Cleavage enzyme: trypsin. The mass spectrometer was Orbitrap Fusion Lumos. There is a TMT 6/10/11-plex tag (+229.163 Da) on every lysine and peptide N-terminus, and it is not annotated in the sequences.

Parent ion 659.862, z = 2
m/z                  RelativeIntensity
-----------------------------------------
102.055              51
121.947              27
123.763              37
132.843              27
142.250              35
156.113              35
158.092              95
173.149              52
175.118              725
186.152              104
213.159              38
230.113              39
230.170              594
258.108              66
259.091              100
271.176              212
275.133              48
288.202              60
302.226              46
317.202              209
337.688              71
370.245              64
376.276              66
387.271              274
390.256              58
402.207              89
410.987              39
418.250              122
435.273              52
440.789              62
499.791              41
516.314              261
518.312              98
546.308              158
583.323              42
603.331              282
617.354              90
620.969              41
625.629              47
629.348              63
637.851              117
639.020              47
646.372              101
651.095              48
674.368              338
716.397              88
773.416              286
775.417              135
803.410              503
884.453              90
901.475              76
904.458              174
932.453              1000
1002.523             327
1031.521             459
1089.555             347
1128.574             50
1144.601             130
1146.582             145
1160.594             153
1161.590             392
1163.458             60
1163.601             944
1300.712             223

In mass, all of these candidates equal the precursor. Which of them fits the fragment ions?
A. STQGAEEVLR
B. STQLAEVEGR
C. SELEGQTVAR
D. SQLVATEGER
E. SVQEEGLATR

STQGAEEVLR, candidate A.

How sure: 0.99
What each peak is:
ion	m/z
Imm-E	102.055
y1-NH3	158.092
y1	175.118
VL internal	213.159
TQ internal	230.113
tag ion	230.170
GAE internal	258.108
EE internal	259.091
y2-NH3	271.176
y2	288.202
b1	317.202
y3-NH3	370.245
y3	387.271
a2	390.256
b2	418.250
y4	516.314
a3	518.312
b3	546.308
b4	603.331
a5	646.372
b5	674.368
y6	716.397
y7	773.416
a6	775.417
b6	803.410
y8-NH3	884.453
y8	901.475
a7	904.458
b7	932.453
y9	1002.523
b8	1031.521
b9	1144.601